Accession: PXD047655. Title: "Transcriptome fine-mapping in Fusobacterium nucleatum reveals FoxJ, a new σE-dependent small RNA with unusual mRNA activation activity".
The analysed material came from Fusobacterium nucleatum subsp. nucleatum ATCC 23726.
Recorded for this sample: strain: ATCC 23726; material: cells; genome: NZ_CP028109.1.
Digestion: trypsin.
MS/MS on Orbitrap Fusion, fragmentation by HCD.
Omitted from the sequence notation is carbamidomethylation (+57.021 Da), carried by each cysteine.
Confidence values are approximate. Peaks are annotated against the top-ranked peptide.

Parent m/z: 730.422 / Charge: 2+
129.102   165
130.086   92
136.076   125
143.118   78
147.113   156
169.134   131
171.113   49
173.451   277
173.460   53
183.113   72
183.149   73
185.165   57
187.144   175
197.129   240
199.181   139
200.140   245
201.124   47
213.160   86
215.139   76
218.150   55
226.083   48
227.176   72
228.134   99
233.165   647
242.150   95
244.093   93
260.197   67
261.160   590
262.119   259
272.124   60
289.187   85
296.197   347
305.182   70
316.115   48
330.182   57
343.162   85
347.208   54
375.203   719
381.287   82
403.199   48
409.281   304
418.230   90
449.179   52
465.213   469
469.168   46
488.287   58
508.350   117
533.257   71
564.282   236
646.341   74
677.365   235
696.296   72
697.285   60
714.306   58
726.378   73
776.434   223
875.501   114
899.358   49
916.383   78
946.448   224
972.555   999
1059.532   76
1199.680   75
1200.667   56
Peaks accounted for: 972.555 y9, 375.203 b3, 233.165 a2, 261.160 b2, 465.213 y4, 296.197 int PVV, 409.281 int LPVV, 262.119 int FN, 200.140 int NL-CO, 197.129 int PV, 564.282 y5, 677.365 y6, 776.434 y7, 129.102 y1-H2O, 147.113 y1, 169.134 int PV-CO, 508.350 int PVVLV, 875.501 y8, 228.134 int NL, 130.086 y1-NH3, 213.160 int VL, 1199.680 y11, 305.182 y3, 488.287 b4, 330.182 y6-H2O++, 185.165 int VL-CO, 347.208 a3
Suggested sequence: LFNLPVVLVCGTK 99%
Monoisotopic mass: 1458.8269 Da; From protein: ATP-dependent dethiobiotin synthetase BioD (bioD, Q8RET9); Residues: 136-148; Precursor neutral mass: 1458.829 Da
Likely co-fragmented peptide: ENNEQVMAVLIGENLDEAAK (3+), giving 218.150 y2, 244.093 b2, 289.187 y3, 418.230 y4, 533.257 y5, 646.341 y6, 714.306 b6, 916.383 b8, 946.448 y9, 1059.532 y10